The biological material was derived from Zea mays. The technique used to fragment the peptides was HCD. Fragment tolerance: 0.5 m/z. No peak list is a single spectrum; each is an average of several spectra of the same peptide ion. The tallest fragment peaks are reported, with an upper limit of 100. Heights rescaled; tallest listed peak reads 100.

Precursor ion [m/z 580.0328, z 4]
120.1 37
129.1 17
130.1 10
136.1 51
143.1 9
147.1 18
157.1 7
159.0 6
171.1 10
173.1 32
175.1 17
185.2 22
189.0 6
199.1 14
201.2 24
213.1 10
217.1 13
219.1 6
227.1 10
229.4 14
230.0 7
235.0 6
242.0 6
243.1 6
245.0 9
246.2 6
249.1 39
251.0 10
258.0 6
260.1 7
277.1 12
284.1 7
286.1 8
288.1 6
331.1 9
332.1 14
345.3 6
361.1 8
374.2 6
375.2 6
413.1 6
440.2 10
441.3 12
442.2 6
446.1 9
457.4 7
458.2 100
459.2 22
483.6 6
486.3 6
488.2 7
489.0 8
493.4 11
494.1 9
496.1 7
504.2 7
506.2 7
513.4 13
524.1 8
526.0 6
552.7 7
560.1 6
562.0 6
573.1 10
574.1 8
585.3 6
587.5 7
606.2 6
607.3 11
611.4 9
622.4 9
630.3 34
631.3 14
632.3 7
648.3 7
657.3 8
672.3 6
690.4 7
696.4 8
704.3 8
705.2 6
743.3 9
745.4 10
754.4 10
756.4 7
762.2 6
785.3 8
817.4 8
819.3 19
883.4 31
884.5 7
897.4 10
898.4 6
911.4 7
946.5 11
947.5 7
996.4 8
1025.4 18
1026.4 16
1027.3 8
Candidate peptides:
1. TVEGHPYLQFASEDIGDPSVR, probability 0.99
Modifications: none
Theoretical neutral mass: 2316.1022 Da
Order not shown by the fragments: T1-V2, E3-H5, P6-Q9, F10-A11, S12-D14, G16-D17, S19-V20
Interpreted peaks:
| m/z | ion |
|---|---|
| 175.1 | y(1) |
| 361.1 | y(3) |
| 458.2 | y(4) |
| 630.3 | y(6) |
| 743.3 | y(7) |
| 201.2 | b(2) |
| 524.1 | b(5) |
| 1025.4 | b(9) |
| 513.4 | b(9)^2 |
| 622.4 | b(11)^2 |
| 441.3 | y(4)-NH3 |
| 506.2 | b(5)-H2O |
| 173.1 | a(2) |
| 440.2 | y(4)-H2O or b(8)-H2O^2 |
| 573.1 | y(5) or y(11)^2 |
| 897.4 | b(8) or y(16)^2 |
| 120.1 | immonium F |
| 136.1 | immonium Y |
| 459.2 | y(4) isotope |
| 631.3 | y(6) isotope |